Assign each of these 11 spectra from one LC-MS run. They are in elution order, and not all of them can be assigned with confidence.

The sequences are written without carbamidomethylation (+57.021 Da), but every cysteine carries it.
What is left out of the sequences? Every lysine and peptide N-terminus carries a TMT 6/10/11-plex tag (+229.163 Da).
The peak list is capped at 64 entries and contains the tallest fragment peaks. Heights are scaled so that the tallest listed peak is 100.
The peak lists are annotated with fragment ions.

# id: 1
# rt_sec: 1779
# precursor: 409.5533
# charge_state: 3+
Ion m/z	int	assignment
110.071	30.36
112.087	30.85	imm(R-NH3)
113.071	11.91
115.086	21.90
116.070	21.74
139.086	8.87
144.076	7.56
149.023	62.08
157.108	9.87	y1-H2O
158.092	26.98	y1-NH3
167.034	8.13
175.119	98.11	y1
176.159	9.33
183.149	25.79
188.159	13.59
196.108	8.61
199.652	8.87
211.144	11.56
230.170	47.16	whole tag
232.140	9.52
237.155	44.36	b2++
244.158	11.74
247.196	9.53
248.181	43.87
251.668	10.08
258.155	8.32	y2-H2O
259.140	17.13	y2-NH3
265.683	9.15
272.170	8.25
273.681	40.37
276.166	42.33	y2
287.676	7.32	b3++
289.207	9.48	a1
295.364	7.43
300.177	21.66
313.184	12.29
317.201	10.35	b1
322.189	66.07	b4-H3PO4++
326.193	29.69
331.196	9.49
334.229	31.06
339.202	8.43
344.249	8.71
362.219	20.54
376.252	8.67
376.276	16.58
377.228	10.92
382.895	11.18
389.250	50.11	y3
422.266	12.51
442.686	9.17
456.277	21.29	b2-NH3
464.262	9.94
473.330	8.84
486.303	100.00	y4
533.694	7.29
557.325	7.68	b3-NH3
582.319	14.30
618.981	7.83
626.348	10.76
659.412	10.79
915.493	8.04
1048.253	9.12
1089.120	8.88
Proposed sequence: SRTS(+79.97)PITR, probability 98%

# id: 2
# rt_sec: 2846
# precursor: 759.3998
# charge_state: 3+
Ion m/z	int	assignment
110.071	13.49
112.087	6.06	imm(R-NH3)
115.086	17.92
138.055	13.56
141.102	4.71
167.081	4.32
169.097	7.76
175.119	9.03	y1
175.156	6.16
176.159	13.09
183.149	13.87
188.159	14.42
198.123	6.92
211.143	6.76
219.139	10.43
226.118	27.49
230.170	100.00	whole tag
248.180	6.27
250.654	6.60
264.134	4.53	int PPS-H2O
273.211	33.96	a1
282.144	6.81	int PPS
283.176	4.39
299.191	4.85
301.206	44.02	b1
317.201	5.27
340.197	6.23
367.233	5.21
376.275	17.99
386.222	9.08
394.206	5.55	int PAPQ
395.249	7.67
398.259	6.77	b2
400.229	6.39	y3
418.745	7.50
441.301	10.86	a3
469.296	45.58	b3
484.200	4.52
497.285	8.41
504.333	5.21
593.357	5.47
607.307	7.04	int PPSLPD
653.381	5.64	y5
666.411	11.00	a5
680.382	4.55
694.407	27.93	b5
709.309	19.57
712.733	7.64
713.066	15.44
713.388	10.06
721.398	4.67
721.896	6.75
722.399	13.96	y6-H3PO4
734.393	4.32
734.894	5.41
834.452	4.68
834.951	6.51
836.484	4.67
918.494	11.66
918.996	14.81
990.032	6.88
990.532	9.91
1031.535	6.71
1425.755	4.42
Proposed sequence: APAPQPPSLPDRS(+79.97)PRPQR, probability 85% / anything else, probability 15%

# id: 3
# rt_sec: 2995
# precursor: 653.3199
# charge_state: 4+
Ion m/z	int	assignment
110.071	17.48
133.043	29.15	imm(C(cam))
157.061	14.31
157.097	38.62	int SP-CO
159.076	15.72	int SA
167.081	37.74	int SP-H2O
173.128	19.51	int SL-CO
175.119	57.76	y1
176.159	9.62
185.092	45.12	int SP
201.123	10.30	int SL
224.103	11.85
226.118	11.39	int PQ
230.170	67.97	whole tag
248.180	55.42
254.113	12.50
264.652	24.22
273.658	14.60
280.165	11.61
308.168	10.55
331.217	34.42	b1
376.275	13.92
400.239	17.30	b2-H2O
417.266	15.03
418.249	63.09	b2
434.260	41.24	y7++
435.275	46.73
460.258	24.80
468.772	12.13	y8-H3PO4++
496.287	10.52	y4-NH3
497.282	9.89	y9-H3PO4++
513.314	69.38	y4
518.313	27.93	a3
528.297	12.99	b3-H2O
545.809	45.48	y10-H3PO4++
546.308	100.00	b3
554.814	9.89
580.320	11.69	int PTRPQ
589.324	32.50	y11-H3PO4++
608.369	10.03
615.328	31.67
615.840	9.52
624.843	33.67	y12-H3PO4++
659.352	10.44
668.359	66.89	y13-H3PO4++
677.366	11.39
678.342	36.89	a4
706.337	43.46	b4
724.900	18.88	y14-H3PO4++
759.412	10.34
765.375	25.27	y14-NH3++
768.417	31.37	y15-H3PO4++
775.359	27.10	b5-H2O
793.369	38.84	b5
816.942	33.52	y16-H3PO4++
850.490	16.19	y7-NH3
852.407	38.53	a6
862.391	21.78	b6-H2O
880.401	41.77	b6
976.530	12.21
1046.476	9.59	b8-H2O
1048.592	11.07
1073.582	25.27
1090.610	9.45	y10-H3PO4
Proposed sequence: TSQCSSPSLSASPGS(+79.97)PTRPQIR, probability 99%

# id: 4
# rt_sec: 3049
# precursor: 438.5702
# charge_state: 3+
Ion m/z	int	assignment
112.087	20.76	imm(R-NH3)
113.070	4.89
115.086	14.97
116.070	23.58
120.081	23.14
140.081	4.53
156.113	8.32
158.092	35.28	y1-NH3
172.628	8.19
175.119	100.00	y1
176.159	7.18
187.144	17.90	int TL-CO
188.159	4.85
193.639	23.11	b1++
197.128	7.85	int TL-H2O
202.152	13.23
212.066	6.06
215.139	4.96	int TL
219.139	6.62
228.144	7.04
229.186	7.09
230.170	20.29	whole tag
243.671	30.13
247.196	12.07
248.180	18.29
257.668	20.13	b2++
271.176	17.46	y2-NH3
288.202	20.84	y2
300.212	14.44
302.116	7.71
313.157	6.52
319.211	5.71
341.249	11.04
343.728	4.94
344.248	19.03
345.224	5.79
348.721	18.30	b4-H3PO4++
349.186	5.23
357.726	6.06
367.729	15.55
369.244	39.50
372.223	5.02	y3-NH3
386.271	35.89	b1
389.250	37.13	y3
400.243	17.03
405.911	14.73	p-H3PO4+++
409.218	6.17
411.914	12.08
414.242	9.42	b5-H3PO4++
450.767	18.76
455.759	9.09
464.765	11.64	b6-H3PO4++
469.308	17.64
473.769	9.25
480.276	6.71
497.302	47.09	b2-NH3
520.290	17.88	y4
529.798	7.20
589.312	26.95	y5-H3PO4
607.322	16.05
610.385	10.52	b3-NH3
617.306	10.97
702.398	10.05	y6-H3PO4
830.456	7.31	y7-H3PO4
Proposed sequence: RQLS(+79.97)MTLR, probability 99%

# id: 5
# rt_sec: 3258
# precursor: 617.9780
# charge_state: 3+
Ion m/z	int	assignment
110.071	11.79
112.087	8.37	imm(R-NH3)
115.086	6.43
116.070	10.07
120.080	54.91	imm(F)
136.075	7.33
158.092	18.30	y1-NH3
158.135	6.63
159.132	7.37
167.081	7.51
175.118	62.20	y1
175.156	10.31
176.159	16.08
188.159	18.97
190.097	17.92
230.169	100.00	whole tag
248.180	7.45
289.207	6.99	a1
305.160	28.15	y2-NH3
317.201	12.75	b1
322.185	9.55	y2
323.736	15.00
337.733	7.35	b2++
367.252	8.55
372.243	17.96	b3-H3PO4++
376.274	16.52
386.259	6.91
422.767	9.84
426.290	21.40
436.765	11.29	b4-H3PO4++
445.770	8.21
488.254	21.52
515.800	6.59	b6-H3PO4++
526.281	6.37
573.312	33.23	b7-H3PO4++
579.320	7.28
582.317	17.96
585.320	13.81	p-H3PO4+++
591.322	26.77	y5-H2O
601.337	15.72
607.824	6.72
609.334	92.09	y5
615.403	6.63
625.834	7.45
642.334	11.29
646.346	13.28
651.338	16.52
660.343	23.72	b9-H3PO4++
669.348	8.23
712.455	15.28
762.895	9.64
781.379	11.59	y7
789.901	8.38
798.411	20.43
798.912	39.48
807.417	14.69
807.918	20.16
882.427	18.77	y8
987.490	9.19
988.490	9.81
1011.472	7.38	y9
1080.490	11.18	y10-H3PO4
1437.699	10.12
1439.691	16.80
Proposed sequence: SKS(+79.97)ETGDSSIFR, probability 99%

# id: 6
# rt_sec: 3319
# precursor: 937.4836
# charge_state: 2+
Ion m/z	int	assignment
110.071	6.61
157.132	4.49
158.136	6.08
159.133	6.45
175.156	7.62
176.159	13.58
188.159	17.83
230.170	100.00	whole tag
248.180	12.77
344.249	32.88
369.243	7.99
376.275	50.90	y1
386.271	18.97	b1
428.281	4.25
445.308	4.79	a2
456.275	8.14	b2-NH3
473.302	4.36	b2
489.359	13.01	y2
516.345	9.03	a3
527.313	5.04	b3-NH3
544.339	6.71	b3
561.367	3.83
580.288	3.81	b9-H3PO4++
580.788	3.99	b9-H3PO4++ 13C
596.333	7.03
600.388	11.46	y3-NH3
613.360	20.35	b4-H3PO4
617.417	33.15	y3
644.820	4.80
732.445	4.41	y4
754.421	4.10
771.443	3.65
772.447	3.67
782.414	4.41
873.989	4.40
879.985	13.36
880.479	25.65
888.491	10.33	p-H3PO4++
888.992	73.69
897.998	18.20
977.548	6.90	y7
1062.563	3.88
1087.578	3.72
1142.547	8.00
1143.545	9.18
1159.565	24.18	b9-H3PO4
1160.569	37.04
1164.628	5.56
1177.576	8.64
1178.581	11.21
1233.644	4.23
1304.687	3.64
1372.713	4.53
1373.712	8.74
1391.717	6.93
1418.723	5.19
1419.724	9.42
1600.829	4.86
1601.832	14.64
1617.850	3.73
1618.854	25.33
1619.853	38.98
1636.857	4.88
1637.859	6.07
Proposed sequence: RSAS(+79.97)WGSTDQLK, probability 95%

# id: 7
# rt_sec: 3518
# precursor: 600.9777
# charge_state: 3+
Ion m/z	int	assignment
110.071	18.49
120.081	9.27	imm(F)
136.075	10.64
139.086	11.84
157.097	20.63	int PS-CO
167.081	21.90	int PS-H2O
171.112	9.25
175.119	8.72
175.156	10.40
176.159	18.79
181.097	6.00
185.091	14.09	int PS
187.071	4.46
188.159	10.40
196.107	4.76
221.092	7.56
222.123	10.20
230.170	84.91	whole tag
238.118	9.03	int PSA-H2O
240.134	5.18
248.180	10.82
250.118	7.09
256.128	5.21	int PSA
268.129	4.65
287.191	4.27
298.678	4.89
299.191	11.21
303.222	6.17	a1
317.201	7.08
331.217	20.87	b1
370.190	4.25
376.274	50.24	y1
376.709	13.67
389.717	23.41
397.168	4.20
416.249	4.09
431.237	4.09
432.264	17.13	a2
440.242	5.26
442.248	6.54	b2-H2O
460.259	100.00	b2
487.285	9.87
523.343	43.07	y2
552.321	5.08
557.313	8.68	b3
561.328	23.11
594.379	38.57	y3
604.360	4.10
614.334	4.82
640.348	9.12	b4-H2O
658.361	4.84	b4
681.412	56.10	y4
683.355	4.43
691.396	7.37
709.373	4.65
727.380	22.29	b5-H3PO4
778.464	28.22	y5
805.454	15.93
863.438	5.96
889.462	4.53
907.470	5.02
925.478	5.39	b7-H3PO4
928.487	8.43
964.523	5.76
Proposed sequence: TEPTS(+79.97)PTPSAFK, probability 85% / TEPTSPT(+79.97)PSAFK, probability 15%

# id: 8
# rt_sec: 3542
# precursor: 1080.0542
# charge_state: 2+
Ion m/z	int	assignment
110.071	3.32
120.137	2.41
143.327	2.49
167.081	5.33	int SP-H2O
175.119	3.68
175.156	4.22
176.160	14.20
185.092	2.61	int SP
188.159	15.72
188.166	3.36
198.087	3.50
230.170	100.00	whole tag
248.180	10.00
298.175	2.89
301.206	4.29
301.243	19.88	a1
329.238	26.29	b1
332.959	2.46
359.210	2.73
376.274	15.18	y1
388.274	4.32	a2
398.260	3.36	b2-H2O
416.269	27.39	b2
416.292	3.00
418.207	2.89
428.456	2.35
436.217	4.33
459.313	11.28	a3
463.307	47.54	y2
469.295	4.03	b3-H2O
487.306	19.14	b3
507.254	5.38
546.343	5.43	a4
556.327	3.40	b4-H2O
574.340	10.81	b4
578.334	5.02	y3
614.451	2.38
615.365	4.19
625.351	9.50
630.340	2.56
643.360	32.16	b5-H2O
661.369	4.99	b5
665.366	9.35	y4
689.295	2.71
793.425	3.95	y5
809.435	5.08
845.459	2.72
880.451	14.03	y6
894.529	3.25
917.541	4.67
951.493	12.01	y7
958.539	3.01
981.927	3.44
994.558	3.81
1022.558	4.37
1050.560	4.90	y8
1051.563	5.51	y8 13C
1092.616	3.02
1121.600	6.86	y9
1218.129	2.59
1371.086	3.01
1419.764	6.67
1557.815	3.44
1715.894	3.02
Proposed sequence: VSASSPS(+79.97)LAVASQSDSK, probability 80% / VSASS(+79.97)PSLAVASQSDSK, probability 20%

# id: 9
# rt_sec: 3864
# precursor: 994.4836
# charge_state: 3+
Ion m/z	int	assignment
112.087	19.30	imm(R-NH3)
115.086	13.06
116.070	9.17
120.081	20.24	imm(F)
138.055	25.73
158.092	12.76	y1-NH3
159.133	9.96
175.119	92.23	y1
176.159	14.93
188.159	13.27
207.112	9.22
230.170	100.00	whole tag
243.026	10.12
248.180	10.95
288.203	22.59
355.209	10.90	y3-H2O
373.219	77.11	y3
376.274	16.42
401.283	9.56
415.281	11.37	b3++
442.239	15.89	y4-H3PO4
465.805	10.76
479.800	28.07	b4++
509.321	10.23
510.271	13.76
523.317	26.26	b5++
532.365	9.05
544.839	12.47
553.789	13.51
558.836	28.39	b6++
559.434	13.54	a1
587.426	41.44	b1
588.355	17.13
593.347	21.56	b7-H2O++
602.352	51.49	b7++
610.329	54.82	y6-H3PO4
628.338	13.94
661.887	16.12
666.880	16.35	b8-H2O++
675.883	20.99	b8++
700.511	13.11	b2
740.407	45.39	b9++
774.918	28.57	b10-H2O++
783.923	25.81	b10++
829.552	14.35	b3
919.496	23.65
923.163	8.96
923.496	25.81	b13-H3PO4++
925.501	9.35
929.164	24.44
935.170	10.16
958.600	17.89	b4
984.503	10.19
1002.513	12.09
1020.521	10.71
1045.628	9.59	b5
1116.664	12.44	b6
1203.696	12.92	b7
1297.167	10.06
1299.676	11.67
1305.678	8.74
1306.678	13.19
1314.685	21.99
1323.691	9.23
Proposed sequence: KLEESASFESLS(+79.97)PSSRPAS(+79.97)PTR, probability 30% / KLEESASFESLSPS(+79.97)SRPAS(+79.97)PTR, probability 25% / KLEESASFESLSPSS(+79.97)RPAS(+79.97)PTR, probability 25% / KLEESASFES(+79.97)LSPSSRPAS(+79.97)PTR, probability 15%

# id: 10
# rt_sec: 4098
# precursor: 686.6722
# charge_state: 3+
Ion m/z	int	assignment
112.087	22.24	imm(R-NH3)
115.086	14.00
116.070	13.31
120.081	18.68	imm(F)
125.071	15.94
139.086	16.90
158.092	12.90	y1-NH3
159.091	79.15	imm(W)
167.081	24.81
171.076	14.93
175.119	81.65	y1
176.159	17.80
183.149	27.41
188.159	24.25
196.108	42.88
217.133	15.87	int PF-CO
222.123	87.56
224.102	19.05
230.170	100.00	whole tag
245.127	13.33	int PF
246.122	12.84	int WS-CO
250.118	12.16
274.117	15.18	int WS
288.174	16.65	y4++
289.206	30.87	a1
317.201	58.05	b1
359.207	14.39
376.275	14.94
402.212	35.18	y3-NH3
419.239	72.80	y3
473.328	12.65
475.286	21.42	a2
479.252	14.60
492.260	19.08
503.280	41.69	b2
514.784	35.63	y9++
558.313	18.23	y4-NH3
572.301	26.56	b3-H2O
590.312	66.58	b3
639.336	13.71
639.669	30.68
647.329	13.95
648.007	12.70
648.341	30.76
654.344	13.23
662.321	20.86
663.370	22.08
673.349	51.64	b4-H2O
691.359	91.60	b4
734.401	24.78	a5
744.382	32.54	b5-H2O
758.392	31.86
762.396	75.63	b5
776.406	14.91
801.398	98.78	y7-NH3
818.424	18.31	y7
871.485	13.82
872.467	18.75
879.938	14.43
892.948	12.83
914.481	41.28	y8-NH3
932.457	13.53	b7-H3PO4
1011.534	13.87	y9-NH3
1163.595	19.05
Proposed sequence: SWSTATS(+79.97)PLGGERPFR, probability 85% / SWSTAT(+79.97)SPLGGERPFR, probability 10%

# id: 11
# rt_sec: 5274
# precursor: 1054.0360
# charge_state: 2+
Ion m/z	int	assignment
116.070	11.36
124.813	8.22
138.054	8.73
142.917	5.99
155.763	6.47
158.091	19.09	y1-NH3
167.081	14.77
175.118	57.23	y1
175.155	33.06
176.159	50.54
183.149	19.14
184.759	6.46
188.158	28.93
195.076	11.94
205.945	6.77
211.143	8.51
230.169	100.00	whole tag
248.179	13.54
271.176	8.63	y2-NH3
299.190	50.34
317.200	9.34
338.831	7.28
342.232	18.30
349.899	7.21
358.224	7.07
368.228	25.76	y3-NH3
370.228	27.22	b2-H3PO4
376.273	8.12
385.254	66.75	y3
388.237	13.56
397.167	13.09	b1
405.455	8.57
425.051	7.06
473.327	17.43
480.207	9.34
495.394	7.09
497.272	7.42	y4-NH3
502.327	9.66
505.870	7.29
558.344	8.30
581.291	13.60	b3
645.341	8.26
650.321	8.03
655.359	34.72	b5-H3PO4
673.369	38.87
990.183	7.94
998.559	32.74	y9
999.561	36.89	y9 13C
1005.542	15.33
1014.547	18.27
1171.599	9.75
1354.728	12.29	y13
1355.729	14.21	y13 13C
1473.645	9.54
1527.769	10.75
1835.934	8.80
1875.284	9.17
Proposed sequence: S(+79.97)ALGDLAGDNSLGLEPLR, probability 90%

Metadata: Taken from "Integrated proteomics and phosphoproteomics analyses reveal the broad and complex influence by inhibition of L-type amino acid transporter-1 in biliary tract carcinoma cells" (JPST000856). Biological source: Homo sapiens. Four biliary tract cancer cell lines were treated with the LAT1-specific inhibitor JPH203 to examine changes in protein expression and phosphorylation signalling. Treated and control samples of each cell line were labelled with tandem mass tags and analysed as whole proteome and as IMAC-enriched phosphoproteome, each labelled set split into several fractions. Sample conditions: strain: KKU-100; material: biliary tract cancer cells; extract: IMAC phosphopeptide enrichment. The protease used was trypsin. The measurements were made on Q Exactive.